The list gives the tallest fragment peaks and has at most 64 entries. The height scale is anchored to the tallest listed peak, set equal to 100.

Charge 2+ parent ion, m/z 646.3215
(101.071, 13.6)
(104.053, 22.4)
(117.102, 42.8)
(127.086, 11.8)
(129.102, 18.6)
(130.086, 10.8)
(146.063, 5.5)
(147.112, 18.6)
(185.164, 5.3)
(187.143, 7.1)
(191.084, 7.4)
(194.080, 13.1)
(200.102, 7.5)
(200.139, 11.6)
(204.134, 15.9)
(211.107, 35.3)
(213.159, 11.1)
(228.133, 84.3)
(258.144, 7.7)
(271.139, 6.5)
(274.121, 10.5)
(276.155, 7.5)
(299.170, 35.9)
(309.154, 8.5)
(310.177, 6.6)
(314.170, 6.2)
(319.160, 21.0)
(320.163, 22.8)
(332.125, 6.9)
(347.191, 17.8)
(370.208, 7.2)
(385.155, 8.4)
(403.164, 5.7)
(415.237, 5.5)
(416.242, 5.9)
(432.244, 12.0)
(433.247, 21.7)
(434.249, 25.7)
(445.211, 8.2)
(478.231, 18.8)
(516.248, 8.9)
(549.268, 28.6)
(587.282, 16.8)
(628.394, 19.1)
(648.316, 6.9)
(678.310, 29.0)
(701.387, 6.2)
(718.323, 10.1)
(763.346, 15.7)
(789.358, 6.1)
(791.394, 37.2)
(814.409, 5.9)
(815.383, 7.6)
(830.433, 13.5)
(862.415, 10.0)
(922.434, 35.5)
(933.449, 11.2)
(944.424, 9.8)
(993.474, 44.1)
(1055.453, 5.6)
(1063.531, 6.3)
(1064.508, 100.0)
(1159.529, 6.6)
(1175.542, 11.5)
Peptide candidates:
1. VQAAMLEAMAEK (0.99)
Modified residues: none
Chemical formula: C54H94N14O18S2
Error: -2.1 ppm
Explained intensity: 61%
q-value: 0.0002
Source protein: MoxR-related protein (VC_A0175, Q9KMZ1)
Position in protein: 113-124
Protein's organism: Vibrio cholerae
Observed mass: 1290.628 Da
Labelled peaks: [(101.07, "imm(Q)"), (104.05, "imm(M)"), (129.10, "y1-H2O"), (130.09, "y1-NH3"), (147.11, "y1"), (200.10, "internal-QA"), (200.14, "a2"), (211.11, "b2-NH3"), (228.13, "b2"), (258.14, "y2-H2O"), (271.14, "internal-QAA"), (274.12, "internal-AAM"), (276.16, "y2"), (299.17, "b3"), (314.17, "internal-LEA"), (332.13, "internal-EAM"), (347.19, "y3"), (370.21, "b4"), (403.16, "internal-EAMA"), (445.21, "internal-AMLE"), (478.23, "y4"), (549.27, "y5"), (678.31, "y6"), (791.39, "y7"), (814.41, "b8"), (922.43, "y8"), (993.47, "y9"), (1064.51, "y10"), (1175.54, "y11-NH3")]

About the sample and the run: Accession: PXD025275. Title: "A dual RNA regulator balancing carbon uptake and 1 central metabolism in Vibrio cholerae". Sample organism: Vibrio cholerae O1 biovar El Tor str. N16961. Recorded for this sample: material: cell lysate immunoprecipitate; genotype: wild type with SPA-tagged vcdP over-expression plasmid; treatment: anti-FLAG pull-down; medium: LB; time: mid-log phase. The proteins underwent trypsin digestion. The instrument in this experiment was Q Exactive Plus; ions were fragmented by HCD.